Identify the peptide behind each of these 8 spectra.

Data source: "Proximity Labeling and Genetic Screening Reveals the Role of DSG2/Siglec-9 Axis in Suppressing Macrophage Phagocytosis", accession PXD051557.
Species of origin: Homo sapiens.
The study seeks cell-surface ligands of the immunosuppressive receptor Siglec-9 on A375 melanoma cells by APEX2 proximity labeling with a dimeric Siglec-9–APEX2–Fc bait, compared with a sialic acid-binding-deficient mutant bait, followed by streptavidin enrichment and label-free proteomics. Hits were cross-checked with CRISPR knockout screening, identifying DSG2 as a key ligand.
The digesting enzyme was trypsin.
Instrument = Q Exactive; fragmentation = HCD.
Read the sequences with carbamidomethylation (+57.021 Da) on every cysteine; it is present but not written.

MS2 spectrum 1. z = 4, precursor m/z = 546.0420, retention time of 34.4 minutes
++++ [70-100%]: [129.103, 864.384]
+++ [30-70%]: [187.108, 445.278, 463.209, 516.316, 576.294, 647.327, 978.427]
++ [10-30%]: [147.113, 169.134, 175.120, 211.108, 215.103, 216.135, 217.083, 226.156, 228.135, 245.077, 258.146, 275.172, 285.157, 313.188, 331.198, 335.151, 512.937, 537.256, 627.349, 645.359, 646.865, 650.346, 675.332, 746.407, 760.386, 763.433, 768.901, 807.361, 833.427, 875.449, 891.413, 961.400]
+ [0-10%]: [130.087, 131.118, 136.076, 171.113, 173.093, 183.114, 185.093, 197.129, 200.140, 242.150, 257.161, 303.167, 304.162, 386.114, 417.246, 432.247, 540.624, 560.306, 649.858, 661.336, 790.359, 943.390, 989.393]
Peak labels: [(147.113, "y(1) +K"), (275.172, "y(2) +Q"), (445.278, "y(4) +GL"), (516.316, "y(5) +A"), (645.359, "y(6) +E"), (760.386, "y(7) +D"), (216.135, "b(2) +SK"), (303.167, "b(3) +S"), (313.188, "b(6)^2+ +PKP"), (242.150, "b(7)^3+ +V"), (646.865, "b(12)^2+"), (768.901, "b(14)^2+ +ED"), (512.937, "b(14)^3+"), (833.427, "b(15)^2+ +E"), (129.103, "y(1)-H2O"), (130.087, "y(1)-NH3"), (257.161, "y(2)-H2O"), (258.146, "y(2)-NH3"), (627.349, "y(6)-H2O"), (285.157, "b(3)-H2O")]
Interpretation: SKSPKPVKPVEDEDEAGLQK [99%]
Mass error: +2.9 ppm | Species: Homo sapiens | Order not shown by the fragments: S1-K2, P4-P6, K8-D12, G17-L18

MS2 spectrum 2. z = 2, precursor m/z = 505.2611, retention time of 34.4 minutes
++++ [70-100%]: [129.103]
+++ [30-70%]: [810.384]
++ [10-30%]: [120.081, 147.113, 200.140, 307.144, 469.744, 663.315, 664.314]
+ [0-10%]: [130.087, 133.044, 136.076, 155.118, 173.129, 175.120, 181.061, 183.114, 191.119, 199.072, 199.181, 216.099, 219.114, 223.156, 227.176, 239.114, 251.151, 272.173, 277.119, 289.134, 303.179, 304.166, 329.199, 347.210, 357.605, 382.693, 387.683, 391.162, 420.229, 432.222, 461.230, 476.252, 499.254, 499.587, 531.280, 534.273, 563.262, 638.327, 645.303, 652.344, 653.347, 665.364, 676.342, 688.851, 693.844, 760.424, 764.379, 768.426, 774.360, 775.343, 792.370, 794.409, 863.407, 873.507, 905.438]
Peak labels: [(147.113, "y(1) +K"), (307.144, "y(2) +C"), (420.229, "y(3) +L"), (534.273, "y(4) +N"), (663.315, "y(5) +E"), (810.384, "y(6) +F"), (469.744, "y(7)^2+ +K"), (200.140, "b(2) +AK"), (347.210, "b(3) +F"), (476.252, "b(4) +E"), (863.407, "b(7) +NLC"), (129.103, "y(1)-H2O"), (130.087, "y(1)-NH3"), (289.134, "y(2)-H2O"), (645.303, "y(5)-H2O"), (792.370, "y(6)-H2O"), (461.230, "y(7)-NH3^2+"), (183.114, "b(2)-NH3"), (329.199, "b(3)-H2O"), (391.162, "internal FEN"), (120.081, "imm(F)"), (133.044, "imm(C(cam))")]
Interpretation: AKFENLCK [99%]
Mass error: +1.4 ppm | Order not shown by the fragments: none

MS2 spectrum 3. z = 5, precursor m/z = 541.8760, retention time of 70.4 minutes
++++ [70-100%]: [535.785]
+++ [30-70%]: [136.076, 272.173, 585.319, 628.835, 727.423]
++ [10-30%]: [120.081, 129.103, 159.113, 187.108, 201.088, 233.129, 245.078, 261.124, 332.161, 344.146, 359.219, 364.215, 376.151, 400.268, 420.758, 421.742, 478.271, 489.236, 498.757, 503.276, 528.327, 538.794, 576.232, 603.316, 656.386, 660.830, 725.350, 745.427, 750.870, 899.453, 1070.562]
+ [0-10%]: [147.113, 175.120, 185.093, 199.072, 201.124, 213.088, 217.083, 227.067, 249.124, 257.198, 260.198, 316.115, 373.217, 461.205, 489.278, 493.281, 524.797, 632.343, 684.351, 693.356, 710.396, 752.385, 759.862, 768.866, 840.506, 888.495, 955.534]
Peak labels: [(175.120, "y(1) +R"), (272.173, "y(2) +P"), (400.268, "y(3) +K"), (528.327, "y(4) +Q"), (656.386, "y(5) +Q"), (727.423, "y(6) +A"), (364.215, "y(6)^2+"), (840.506, "y(7) +L"), (420.758, "y(7)^2+"), (955.534, "y(8) +D"), (478.271, "y(8)^2+"), (1070.562, "y(9) +D"), (535.785, "y(9)^2+"), (585.319, "y(10)^2+ +V"), (628.835, "y(11)^2+ +S"), (693.356, "y(12)^2+ +E"), (750.870, "y(13)^2+ +D"), (257.198, "b(2) +KK"), (129.103, "b(2)^2+"), (632.343, "b(5) +PDY"), (745.427, "b(6) +L"), (373.217, "b(6)^2+"), (421.742, "b(7)^2+ +P"), (503.276, "b(8)^2+ +Y"), (538.794, "b(9)^2+ +A"), (603.316, "b(10)^2+ +E"), (660.830, "b(11)^2+ +D"), (725.350, "b(12)^2+ +E"), (768.866, "b(13)^2+ +S"), (710.396, "y(6)-NH3"), (684.351, "y(12)-H2O^2+"), (759.862, "b(13)-H2O^2+"), (159.113, "internal SV-CO"), (185.093, "internal PD-CO"), (187.108, "internal SV"), (199.072, "internal ES-H2O"), (201.088, "internal AE"), (213.088, "internal PD"), (217.083, "internal ES"), (227.067, "internal ED-H2O"), (233.129, "internal PY-CO"), (245.078, "internal ED"), (261.124, "internal PY"), (316.115, "internal AED"), (332.161, "internal PYA"), (344.146, "internal DDL"), (376.151, "internal PDY"), (461.205, "internal PYAE"), (489.236, "internal PDYL"), (576.232, "internal PYAED"), (136.076, "imm(Y)")]
Interpretation: KKPDYLPYAEDESVDDLAQQKPR [99%]
Mass error: +3.4 ppm | Species: Homo sapiens | Order not shown by the fragments: P3-Y5

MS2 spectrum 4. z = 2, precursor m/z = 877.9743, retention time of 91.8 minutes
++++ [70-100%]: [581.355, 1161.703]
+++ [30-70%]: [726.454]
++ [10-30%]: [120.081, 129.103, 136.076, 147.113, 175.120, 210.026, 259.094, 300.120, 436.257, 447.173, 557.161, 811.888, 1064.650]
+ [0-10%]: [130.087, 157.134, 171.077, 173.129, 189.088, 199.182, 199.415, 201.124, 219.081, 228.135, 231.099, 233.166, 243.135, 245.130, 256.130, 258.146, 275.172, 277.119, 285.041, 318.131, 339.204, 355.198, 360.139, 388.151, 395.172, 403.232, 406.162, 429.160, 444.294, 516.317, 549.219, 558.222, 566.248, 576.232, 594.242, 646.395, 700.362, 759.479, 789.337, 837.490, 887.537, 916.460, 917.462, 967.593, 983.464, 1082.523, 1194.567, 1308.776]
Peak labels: [(147.113, "y(1) +K"), (275.172, "y(2) +Q"), (403.232, "y(3) +Q"), (516.317, "y(4) +L"), (726.454, "y(6) +PI"), (967.593, "y(8) +LQ"), (1064.650, "y(9) +P"), (1161.703, "y(10) +P"), (581.355, "y(10)^2+"), (1308.776, "y(11) +F"), (189.088, "b(2) +ST"), (318.131, "b(3) +E"), (447.173, "b(4) +E"), (594.242, "b(5) +F"), (129.103, "y(1)-H2O"), (130.087, "y(1)-NH3"), (258.146, "y(2)-NH3"), (837.490, "y(7)-NH3"), (171.077, "b(2)-H2O"), (300.120, "b(3)-H2O"), (429.160, "b(4)-H2O"), (576.232, "b(5)-H2O"), (566.248, "a(5)"), (231.099, "internal TE"), (245.130, "internal FP"), (259.094, "internal EE"), (277.119, "internal EF"), (339.204, "internal PLQ"), (360.139, "internal TEE"), (388.151, "internal EEF-H2O"), (406.162, "internal EEF"), (436.257, "internal PPLQ"), (646.395, "internal PPLQPI"), (120.081, "imm(F)")]
Interpretation: STEEFPPLQPILQQK [99%]
Mass error: +5.1 ppm | Species: Homo sapiens | Order not shown by the fragments: S1-T2, L8-Q9, P10-I11

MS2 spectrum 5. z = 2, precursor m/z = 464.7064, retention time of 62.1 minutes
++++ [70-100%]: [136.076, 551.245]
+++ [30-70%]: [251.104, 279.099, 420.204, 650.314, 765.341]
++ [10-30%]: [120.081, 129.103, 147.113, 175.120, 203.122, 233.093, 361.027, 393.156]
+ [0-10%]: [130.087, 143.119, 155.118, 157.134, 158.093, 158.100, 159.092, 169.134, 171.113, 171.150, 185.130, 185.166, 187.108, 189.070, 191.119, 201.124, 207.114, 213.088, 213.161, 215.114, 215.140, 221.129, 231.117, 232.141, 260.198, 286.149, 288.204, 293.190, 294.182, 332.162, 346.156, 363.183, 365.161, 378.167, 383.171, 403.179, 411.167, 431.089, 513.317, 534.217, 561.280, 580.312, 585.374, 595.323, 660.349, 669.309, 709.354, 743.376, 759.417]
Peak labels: [(175.120, "y(1) +R"), (232.141, "y(2) +G"), (363.183, "y(3) +M"), (420.204, "y(4) +G"), (551.245, "y(5) +M"), (650.314, "y(6) +V"), (765.341, "y(7) +D"), (383.171, "y(7)^2+"), (279.099, "b(2) +YD"), (378.167, "b(3) +V"), (158.093, "y(1)-NH3"), (215.114, "y(2)-NH3"), (346.156, "y(3)-NH3"), (403.179, "y(4)-NH3"), (534.217, "y(5)-NH3"), (251.104, "a(2)"), (189.070, "internal MG"), (203.122, "internal VM-CO"), (231.117, "internal VM"), (136.076, "imm(Y)")]
Interpretation: YDVMGMGR [99%]
Mass error: +4.3 ppm | Species: Homo sapiens | Order not shown by the fragments: none

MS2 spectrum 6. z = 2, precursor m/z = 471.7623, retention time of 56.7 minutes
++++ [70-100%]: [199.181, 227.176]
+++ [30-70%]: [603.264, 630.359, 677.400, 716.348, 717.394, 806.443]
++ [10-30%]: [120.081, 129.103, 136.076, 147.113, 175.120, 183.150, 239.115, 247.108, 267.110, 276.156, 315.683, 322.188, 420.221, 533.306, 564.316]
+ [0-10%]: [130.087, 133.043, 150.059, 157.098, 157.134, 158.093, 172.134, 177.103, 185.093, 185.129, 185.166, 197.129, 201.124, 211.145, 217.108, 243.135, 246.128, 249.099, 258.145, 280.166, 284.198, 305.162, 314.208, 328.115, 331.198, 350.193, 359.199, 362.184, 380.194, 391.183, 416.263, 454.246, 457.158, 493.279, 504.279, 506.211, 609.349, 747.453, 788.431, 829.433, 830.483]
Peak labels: [(147.113, "y(1) +K"), (276.156, "y(2) +E"), (391.183, "y(3) +D"), (506.211, "y(4) +D"), (603.264, "y(5) +P"), (716.348, "y(6) +L"), (829.433, "y(7) +L"), (227.176, "b(2) +LL"), (129.103, "y(1)-H2O"), (130.087, "y(1)-NH3"), (258.145, "y(2)-H2O"), (199.181, "a(2)"), (328.115, "internal PDD"), (457.158, "internal PDDE")]
Interpretation: LLLPDDEK [99%]
Mass error: +3.3 ppm | Species: Homo sapiens | Order not shown by the fragments: none

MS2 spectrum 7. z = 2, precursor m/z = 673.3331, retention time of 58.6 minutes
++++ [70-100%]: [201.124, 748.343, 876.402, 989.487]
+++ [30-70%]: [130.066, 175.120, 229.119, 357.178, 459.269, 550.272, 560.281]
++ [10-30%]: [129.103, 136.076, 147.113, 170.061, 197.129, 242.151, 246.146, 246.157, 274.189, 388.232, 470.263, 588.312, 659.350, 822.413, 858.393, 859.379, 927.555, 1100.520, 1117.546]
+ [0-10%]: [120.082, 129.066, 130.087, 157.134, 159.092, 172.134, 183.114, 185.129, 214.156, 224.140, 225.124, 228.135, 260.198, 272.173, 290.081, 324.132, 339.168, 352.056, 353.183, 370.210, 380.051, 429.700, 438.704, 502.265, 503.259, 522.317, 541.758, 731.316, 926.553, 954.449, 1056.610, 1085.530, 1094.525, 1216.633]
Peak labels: [(175.120, "y(1) +R"), (274.189, "y(2) +V"), (388.232, "y(3) +N"), (459.269, "y(4) +A"), (588.312, "y(5) +E"), (748.343, "y(6) +C"), (876.402, "y(7) +Q"), (438.704, "y(7)^2+"), (989.487, "y(8) +L"), (1117.546, "y(9) +Q"), (229.119, "b(2) +DL"), (357.178, "b(3) +Q"), (470.263, "b(4) +L"), (731.316, "y(6)-NH3"), (858.393, "y(7)-H2O"), (859.379, "y(7)-NH3"), (429.700, "y(7)-H2O^2+"), (1100.520, "y(9)-NH3"), (550.272, "y(9)-H2O^2+"), (339.168, "b(3)-H2O"), (201.124, "a(2)"), (214.156, "internal LQ-CO"), (242.151, "internal LQ"), (290.081, "internal CE"), (370.210, "internal QLQ")]
Interpretation: DLQLQCEANVR [99%]
Mass error: +4.5 ppm | Species: Homo sapiens | Order not shown by the fragments: D1-L2

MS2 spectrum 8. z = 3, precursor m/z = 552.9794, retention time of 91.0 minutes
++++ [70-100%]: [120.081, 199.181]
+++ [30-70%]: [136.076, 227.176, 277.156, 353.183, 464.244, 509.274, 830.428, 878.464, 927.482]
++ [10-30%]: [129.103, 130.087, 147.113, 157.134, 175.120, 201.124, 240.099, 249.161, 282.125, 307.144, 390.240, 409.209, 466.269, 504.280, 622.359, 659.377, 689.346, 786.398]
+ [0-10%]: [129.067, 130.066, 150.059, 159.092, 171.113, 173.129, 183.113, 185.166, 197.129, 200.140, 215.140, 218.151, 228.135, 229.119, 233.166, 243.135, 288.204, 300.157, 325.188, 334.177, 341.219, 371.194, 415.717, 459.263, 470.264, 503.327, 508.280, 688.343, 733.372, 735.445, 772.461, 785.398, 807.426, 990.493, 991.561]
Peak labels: [(147.113, "y(1) +K"), (733.372, "y(6)"), (830.428, "y(7) +P"), (415.717, "y(7)^2+"), (927.482, "y(8) +P"), (464.244, "y(8)^2+"), (227.176, "b(2) +LL"), (390.240, "b(3) +Y"), (503.327, "b(4) +I"), (129.103, "y(1)-H2O"), (130.087, "y(1)-NH3"), (199.181, "a(2)"), (325.188, "internal LNP"), (341.219, "internal ILN"), (504.280, "internal YILN"), (136.076, "imm(Y)")]
Interpretation: LLYILNPPETQVEK [99%]
Mass error: +1.8 ppm | Species: Homo sapiens | Order not shown by the fragments: L5-N6, E9-E13